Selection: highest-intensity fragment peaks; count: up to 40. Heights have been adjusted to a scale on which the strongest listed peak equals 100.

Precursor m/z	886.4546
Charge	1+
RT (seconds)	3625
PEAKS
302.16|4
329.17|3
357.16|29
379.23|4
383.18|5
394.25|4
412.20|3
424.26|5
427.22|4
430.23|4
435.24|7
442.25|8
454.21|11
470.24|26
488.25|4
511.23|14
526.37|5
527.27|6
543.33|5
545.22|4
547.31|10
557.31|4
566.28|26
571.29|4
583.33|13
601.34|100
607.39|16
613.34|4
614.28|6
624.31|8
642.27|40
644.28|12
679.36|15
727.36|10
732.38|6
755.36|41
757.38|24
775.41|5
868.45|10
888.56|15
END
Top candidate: GPMPAGMLI
Certainty: 99%
Modified residues: none | Calculated mass: 885.4452 Da | Precursor error: +2.4 ppm | Bond coverage: 7 of 8 | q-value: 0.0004 | Organism: Homo sapiens
Peak assignments:
302.16 GML internal
357.16 MPAG internal
383.18 b4
454.21 b5
470.24 PAGML internal
511.23 b6
601.34 y6
614.28 a7
642.27 b7
727.36 a8
732.38 y7
755.36 b8
868.45 prec-H2O

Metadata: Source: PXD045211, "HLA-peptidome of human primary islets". Sample organism: Homo sapiens. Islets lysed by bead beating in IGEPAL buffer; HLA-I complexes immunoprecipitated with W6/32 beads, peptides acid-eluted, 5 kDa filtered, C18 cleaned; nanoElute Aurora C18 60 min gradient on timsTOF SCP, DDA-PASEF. Conditions of this sample: material: pancreatic islets; clinical group: non-diabetic donor; treatment: none (untreated); extract: HLA class I-bound peptides (W6/32 immunoprecipitation). Enzyme: none (no digestion step). The instrument was timsTOF SCP.